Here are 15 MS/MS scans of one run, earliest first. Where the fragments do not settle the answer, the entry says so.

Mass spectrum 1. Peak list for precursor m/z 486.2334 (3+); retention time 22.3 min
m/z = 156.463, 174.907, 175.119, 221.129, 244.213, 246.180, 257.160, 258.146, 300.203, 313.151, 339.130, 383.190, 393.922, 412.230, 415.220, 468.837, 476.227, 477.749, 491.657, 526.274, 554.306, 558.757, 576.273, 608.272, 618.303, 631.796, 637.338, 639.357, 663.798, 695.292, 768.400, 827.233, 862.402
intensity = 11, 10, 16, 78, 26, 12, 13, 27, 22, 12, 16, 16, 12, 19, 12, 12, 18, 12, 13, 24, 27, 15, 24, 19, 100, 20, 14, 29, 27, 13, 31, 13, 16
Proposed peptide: IQDGM[Oxidation]QEINHQK
P(correct): 90%
Formula: C59H97N19O22S
Mass error: +0.5 ppm
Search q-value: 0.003
Order not fixed by the main ion series: I1-Q2, D3-Q6, H10-K12
Peak labels: 257.160 y2-H2O+ | 258.146 y2-NH3+ | 412.230 y3+ | 526.274 y4+ | 576.273 y10-CH4SO++ | 608.272 y10++ | 639.357 y5+ | 768.400 y6+

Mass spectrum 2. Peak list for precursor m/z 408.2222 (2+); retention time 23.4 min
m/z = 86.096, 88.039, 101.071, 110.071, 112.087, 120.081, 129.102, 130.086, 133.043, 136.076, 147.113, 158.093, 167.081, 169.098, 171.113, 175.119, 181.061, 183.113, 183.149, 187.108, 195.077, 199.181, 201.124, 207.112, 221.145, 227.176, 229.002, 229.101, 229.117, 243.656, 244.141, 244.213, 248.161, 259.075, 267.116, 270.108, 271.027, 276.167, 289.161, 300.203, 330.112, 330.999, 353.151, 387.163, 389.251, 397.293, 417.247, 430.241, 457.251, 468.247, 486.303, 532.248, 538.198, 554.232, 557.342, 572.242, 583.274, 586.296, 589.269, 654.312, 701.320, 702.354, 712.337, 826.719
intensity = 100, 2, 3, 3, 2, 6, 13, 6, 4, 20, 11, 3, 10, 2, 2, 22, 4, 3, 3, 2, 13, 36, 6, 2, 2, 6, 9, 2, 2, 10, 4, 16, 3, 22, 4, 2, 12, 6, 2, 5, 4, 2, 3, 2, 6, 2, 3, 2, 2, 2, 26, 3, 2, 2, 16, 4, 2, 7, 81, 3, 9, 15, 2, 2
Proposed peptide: LIGQNDR
P(correct): 75%
Peak labels: 86.096 immonium L/I | 88.039 immonium D | 101.071 immonium Q | 112.087 immonium R-NH3 | 158.093 y1-NH3+ | 171.113 int IG | 175.119 y1+ | 199.181 a2+ | 227.176 b2+ | 387.163 y3-NH3+ | 532.248 y4+ | 572.242 y5-NH3+ | 589.269 y5+ | 702.354 y6+

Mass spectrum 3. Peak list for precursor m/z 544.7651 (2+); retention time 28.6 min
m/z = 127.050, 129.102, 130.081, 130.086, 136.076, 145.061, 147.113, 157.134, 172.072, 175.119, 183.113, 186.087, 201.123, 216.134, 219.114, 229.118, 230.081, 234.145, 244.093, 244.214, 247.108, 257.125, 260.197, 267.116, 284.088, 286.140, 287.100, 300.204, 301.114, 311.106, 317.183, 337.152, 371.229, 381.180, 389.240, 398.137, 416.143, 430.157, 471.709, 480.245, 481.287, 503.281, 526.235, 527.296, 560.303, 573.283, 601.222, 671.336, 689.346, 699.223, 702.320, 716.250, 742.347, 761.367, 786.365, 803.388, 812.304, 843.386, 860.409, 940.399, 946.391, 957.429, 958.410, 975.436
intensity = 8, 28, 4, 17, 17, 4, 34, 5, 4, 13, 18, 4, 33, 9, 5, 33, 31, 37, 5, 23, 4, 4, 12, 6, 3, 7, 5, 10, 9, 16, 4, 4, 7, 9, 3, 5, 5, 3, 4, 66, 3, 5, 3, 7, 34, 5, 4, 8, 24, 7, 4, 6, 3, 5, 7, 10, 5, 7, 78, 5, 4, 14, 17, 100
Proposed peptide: IDGDLDDGLR
P(correct): 65%
Peak labels: 175.119 y1+ | 201.123 a2+ | 229.118 b2+ | 286.140 b3+ | 671.336 y6-NH3+ | 786.365 y7-NH3+ | 803.388 y7+ | 843.386 y8-NH3+ | 860.409 y8+ | 957.429 y9-H2O+ | 958.410 y9-NH3+ | 975.436 y9+

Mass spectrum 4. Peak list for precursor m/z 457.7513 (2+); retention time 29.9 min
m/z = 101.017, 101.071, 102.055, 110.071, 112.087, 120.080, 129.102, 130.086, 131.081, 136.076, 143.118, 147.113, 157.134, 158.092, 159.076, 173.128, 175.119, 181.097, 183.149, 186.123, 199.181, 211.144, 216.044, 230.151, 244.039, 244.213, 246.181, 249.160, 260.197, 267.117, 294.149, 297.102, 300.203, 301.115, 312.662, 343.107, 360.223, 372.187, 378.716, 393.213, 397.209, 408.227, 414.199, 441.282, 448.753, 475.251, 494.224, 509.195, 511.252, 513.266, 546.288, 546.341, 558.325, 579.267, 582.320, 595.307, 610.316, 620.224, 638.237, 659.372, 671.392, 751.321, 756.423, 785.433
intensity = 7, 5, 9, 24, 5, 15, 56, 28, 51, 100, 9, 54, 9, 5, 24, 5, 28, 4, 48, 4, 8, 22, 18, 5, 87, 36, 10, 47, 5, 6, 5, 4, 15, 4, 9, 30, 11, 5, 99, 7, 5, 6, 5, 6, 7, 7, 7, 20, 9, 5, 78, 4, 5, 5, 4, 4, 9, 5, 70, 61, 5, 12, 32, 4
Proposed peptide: SAPLADNVK
P(correct): 99%
Formula: C39H67N11O14
Mass error: +1.3 ppm
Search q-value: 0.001
Order not fixed by the main ion series: S1-A2
Peak labels: 129.102 y1-H2O+ | 130.086 y1-NH3+ | 131.081 a2+ | 147.113 y1+ | 159.076 b2+ | 246.181 y2+ | 301.115 int ADN | 360.223 y3+ | 378.716 y7++ | 397.209 int PLAD | 414.199 int LADN | 475.251 y4+ | 511.252 int PLADN | 546.288 y5+ | 610.316 int PLADNV | 659.372 y6+ | 756.423 y7+

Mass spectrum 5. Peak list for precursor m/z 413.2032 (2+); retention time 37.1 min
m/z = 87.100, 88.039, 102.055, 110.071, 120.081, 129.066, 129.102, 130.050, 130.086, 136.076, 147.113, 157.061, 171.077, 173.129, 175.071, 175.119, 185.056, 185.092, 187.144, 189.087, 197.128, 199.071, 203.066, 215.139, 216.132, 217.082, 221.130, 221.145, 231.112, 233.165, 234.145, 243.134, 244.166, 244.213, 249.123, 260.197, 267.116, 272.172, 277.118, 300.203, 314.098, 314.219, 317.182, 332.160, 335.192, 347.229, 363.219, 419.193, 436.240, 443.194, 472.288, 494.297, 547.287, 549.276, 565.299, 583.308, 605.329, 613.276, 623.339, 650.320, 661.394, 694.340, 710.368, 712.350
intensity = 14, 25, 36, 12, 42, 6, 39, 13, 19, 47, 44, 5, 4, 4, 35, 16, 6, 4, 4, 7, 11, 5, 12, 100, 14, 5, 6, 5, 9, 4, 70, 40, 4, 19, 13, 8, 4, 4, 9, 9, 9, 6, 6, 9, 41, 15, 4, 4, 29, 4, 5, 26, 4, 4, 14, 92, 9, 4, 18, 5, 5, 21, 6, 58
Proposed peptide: DSEFLSK
P(correct): 95%
Formula: C36H56N8O14
Mass error: +0.3 ppm
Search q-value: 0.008
Order not fixed by the main ion series: none
Peak labels: 88.039 a1+ | 102.055 immonium E | 120.081 immonium F | 129.102 y1-H2O+ | 130.086 y1-NH3+ | 147.113 y1+ | 175.071 a2+ | 185.056 b2-H2O+ | 203.066 b2+ | 216.132 y2-H2O+ | 234.145 y2+ | 314.098 b3-H2O+ | 347.229 y3+ | 494.297 y4+ | 605.329 y5-H2O+ | 623.339 y5+ | 710.368 y6+

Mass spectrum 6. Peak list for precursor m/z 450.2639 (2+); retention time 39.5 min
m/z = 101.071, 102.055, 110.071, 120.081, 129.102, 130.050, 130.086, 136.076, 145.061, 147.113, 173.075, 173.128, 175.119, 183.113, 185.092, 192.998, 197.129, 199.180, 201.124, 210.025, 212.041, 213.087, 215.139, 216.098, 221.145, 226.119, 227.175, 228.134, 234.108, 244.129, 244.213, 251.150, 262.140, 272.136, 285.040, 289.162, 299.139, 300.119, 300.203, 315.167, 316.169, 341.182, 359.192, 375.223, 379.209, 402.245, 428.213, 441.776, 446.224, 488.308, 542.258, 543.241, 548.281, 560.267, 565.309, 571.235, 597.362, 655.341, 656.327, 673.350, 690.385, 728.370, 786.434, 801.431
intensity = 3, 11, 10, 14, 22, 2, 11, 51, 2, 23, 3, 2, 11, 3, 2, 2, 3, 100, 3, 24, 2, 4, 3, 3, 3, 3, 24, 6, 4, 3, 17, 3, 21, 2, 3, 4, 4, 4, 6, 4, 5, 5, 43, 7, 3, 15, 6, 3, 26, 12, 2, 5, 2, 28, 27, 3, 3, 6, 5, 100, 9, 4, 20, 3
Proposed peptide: IIISPNDK
P(correct): 65%
Alternatives: IIISNPDK, 15%; LLSINPDK, 10%
Peak labels, taking the likeliest candidate: 129.102 y1-H2O+ | 130.086 y1-NH3+ | 147.113 y1+ | 173.128 int IS-CO | 183.113 int IS-H2O | 185.092 int SP | 199.180 a2+ | 201.124 int IS | 227.175 b2+ | 244.129 y2-H2O+ | 262.140 y2+ | 542.258 y5-H2O+ | 543.241 y5-NH3+ | 560.267 y5+ | 655.341 y6-H2O+ | 656.327 y6-NH3+ | 673.350 y6+ | 786.434 y7+

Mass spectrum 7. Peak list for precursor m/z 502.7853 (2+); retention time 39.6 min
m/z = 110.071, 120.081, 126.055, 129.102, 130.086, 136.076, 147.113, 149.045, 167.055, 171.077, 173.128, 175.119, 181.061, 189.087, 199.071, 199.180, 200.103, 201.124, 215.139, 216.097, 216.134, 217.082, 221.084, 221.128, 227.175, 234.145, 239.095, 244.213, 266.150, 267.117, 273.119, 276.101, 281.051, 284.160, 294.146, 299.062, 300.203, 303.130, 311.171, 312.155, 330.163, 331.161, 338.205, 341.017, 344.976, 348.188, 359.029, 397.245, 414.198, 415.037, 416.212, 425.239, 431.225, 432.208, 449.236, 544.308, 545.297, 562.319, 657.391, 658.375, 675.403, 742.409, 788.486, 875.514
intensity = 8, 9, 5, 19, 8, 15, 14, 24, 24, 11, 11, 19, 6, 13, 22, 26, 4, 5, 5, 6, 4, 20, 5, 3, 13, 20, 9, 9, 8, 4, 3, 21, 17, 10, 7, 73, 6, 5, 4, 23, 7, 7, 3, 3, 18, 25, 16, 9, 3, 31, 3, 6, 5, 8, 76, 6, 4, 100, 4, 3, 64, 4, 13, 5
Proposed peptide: unknown

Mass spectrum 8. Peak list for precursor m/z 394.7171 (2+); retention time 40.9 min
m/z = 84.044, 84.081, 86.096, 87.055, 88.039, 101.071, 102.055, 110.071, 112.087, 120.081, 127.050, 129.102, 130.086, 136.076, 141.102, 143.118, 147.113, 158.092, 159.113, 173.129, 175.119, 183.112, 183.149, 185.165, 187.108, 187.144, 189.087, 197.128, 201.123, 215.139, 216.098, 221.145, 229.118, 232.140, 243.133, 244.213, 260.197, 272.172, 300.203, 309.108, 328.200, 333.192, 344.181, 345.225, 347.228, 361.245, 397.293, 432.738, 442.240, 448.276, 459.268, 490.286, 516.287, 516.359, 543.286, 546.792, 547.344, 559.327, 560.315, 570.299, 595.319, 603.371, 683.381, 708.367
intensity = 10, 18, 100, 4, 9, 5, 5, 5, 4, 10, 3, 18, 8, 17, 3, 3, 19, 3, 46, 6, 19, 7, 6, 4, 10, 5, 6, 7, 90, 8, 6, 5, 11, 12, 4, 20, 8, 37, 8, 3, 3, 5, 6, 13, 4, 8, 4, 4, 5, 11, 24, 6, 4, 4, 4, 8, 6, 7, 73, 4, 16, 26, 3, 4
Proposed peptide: DLTNLGR
P(correct): 90%
Formula: C32H57N11O12
Mass error: +1.1 ppm
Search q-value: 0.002
Order not fixed by the main ion series: D1-L2
Peak labels: 86.096 immonium L/I | 87.055 immonium N | 88.039 a1+ | 112.087 immonium R-NH3 | 158.092 y1-NH3+ | 175.119 y1+ | 187.144 int LT-CO | 197.128 int LT-H2O | 201.123 a2+ | 215.139 int LT | 216.098 int TN | 229.118 b2+ | 232.140 y2+ | 328.200 y3-NH3+ | 345.225 y3+ | 442.240 y4-NH3+ | 459.268 y4+ | 543.286 y5-NH3+ | 560.315 y5+

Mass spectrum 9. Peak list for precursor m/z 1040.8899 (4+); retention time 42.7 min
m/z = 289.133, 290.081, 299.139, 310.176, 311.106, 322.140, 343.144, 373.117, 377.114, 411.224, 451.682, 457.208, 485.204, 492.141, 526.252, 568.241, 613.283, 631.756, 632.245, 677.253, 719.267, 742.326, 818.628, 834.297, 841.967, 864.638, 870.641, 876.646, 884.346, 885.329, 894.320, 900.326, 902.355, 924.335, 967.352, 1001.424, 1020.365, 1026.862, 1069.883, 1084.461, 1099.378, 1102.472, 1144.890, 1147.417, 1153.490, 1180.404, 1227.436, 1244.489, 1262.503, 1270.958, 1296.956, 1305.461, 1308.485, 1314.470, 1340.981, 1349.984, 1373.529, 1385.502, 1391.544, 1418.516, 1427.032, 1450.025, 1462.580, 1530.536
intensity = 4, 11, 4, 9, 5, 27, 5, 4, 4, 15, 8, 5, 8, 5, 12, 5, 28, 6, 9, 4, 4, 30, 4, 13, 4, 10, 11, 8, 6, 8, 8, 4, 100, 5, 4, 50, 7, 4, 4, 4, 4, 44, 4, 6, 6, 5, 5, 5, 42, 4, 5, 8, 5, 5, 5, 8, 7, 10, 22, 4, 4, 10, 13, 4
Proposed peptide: unassigned

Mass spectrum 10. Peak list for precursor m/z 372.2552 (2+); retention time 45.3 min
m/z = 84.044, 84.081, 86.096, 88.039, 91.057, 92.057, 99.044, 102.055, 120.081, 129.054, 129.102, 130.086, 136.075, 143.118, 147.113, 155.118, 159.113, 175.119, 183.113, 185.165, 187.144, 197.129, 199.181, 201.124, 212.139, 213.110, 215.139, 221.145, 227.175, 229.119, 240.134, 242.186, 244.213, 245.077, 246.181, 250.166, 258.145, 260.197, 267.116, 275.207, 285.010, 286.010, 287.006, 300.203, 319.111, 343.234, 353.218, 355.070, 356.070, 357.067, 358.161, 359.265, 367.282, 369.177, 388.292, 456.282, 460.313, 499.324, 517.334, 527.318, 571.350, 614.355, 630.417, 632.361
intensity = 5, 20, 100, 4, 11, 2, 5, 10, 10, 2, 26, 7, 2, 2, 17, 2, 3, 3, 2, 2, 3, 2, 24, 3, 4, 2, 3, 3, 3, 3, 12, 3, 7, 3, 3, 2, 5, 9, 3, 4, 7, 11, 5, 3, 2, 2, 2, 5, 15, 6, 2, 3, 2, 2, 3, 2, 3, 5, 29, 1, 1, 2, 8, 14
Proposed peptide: LIGTVIK
P(correct): 65%
Alternatives: IIGTVLK, 30%
Peak labels, taking the likeliest candidate: 84.081 immonium K-NH3 | 86.096 immonium L/I | 129.102 y1-H2O+ | 130.086 y1-NH3+ | 147.113 y1+ | 183.113 int TV-H2O | 199.181 a2+ | 201.124 int TV | 227.175 b2+ | 240.134 int GTV-H2O | 242.186 y2-H2O+ | 250.166 y5-H2O++ | 258.145 int GTV | 260.197 y2+ | 359.265 y3+ | 460.313 y4+ | 499.324 y5-H2O+ | 517.334 y5+ | 630.417 y6+

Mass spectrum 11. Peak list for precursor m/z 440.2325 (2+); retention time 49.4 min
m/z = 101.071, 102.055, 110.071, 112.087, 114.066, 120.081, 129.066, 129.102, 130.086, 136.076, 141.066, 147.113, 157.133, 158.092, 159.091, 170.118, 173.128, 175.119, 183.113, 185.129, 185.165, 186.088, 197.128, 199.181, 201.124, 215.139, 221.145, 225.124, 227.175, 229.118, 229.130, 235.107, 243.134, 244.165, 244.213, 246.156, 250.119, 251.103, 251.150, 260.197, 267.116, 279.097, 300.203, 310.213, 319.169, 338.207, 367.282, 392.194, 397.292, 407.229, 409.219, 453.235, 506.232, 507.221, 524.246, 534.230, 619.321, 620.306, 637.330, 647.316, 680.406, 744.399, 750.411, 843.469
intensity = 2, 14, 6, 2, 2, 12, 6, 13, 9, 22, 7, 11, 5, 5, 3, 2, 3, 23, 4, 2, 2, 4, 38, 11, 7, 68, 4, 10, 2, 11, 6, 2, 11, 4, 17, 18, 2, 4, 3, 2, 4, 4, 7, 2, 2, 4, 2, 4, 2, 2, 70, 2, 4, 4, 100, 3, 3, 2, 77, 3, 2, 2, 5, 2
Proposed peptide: ELLDYAR
P(correct): 98%
Formula: C39H62N10O13
Mass error: +0.8 ppm
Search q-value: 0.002
Order not fixed by the main ion series: none
Peak labels: 102.055 a1+ | 112.087 immonium R-NH3 | 136.076 immonium Y | 158.092 y1-NH3+ | 175.119 y1+ | 199.181 int LL-CO | 201.124 int LD-CO | 215.139 a2+ | 225.124 b2-H2O+ | 227.175 int LL | 229.118 int LD | 229.130 y2-NH3+ | 235.107 int YA | 243.134 b2+ | 246.156 y2+ | 251.103 int DY-CO | 279.097 int DY | 319.169 y5++ | 338.207 b3-H2O+ | 392.194 y3-NH3+ | 409.219 y3+ | 453.235 b4-H2O+ | 506.232 y4-H2O+ | 507.221 y4-NH3+ | 524.246 y4+ | 619.321 y5-H2O+ | 620.306 y5-NH3+ | 637.330 y5+ | 750.411 y6+

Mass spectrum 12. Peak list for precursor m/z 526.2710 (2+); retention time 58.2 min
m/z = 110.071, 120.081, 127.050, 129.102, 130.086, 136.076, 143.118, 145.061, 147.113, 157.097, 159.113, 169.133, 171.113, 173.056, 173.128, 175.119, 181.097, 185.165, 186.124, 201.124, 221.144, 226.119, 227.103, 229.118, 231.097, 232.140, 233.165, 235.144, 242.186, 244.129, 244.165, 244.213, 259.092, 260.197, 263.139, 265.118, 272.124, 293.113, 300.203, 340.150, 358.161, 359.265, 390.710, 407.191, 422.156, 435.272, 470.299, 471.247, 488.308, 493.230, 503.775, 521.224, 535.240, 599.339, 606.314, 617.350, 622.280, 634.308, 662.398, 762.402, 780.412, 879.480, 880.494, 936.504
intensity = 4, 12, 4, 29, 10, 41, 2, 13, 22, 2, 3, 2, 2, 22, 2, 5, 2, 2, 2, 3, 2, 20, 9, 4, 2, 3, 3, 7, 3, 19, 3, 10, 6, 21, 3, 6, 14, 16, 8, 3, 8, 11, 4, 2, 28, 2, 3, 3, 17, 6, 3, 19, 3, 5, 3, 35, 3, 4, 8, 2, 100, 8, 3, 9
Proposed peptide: EEYEQIIK
P(correct): 35%
Peak labels: 129.102 y1-H2O+ | 130.086 y1-NH3+ | 136.076 immonium Y | 147.113 y1+ | 231.097 a2+ | 242.186 y2-H2O+ | 259.092 b2+ | 260.197 y2+ | 422.156 b3+

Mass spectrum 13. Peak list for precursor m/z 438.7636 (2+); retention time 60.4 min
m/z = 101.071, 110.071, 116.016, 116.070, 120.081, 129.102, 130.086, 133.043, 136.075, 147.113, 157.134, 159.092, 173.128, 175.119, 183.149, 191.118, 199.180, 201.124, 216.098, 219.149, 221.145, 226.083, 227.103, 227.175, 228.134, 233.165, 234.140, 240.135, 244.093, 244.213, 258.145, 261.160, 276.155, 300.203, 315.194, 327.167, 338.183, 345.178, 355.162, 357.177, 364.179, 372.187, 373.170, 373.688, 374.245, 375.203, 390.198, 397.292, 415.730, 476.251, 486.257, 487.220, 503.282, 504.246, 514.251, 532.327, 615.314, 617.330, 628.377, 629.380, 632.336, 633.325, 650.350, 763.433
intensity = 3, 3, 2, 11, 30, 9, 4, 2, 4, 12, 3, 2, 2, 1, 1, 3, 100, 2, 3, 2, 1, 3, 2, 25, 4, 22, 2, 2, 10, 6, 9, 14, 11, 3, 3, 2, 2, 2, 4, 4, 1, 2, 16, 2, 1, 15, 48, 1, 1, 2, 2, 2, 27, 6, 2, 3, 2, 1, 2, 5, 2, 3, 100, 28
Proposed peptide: LLFINEK
P(correct): 95%
Formula: C42H69N9O11
Mass error: +1.1 ppm
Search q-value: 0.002
Order not fixed by the main ion series: none
Peak labels: 120.081 immonium F | 129.102 y1-H2O+ | 130.086 y1-NH3+ | 147.113 y1+ | 199.180 a2+ | 216.098 int NE-CO | 226.083 int NE-H2O | 227.175 b2+ | 228.134 int IN | 233.165 int LF-CO | 244.093 int NE | 258.145 y2-H2O+ | 261.160 int LF | 276.155 y2+ | 357.177 int INE | 372.187 y3-H2O+ | 373.170 y3-NH3+ | 374.245 b3+ | 375.203 int FIN | 390.198 y3+ | 486.257 y4-NH3+ | 503.282 y4+ | 504.246 int FINE | 632.336 y5-H2O+ | 633.325 y5-NH3+ | 650.350 y5+ | 763.433 y6+

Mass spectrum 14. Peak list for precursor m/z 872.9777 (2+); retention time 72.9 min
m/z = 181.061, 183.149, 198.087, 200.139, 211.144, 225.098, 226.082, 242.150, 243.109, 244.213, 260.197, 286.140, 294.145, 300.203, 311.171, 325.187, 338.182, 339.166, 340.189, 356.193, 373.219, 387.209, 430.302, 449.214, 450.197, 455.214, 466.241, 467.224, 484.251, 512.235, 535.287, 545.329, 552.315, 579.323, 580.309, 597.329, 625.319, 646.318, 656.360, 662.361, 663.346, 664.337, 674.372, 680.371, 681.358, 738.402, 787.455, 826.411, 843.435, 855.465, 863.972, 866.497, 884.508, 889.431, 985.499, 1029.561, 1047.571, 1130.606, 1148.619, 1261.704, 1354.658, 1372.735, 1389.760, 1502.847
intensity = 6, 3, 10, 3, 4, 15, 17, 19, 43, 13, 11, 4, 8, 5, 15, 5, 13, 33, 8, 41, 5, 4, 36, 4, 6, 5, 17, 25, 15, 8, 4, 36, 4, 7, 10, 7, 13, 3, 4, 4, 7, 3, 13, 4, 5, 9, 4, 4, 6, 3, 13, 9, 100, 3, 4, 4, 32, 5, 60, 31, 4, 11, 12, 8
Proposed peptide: unidentified

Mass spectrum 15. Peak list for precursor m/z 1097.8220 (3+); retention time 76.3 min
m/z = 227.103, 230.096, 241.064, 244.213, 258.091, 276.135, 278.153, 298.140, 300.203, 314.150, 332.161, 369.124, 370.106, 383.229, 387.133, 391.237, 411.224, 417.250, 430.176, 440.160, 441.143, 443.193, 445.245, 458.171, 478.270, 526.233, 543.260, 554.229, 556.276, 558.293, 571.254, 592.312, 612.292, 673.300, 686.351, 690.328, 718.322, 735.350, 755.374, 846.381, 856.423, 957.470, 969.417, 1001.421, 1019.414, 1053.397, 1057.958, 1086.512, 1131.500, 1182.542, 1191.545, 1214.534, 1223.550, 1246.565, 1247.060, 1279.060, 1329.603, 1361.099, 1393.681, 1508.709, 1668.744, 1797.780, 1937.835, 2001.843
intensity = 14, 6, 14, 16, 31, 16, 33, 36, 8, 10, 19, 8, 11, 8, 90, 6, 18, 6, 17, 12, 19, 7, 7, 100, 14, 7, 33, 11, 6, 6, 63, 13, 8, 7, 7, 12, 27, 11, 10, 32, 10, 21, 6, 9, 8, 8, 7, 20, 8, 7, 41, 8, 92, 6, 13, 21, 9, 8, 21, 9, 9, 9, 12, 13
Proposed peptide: C[Carbamidomethyl]PEALFQPSFLGM[Oxidation]EC[Carbamidomethyl]NGIHETTYNSIMK with an M+1 precursor
P(correct): 90%
Formula: C142H216N36O46S4
Order not fixed by the main ion series: C1-P2, P8-N16, G17-I18, M27-K28
Peak labels: 227.103 int PE | 230.096 a2+ | 258.091 b2+ | 276.135 int FQ | 278.153 y2+ | 298.140 int PEA | 314.150 int PSF-H2O | 332.161 int PSF | 369.124 b3-H2O+ | 387.133 b3+ | 391.237 y3+ | 411.224 int PEAL | 430.176 a4+ | 440.160 b4-H2O+ | 445.245 int PSFL | 458.171 b4+ | 478.270 y4+ | 543.260 a5+ | 558.293 int PEALF | 571.254 b5+ | 592.312 y5+ | 612.292 y10++ | 686.351 int PEALFQ | 690.328 a6+ | 718.322 b6+ | 755.374 y6+ | 846.381 b7+ | 856.423 y7+ | 957.470 y8+ | 1086.512 y9+ | 1214.534 y21-NH3++ | 1393.681 y12+

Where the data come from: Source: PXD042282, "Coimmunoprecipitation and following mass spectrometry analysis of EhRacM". The sample was sourced from Entamoeba histolytica HM-1:IMSS. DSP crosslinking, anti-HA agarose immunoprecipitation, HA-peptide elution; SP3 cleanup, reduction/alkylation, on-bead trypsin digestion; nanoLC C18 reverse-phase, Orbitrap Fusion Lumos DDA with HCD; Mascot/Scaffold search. Sample conditions: strain: HM-1:IMSS; material: trophozoites; genotype: empty vector (pEhEx-HA mock); treatment: DSP crosslinking; medium: BIS medium; extract: anti-HA co-immunoprecipitation eluate. Digestion of the proteins employed trypsin. Measured on Orbitrap Fusion Lumos.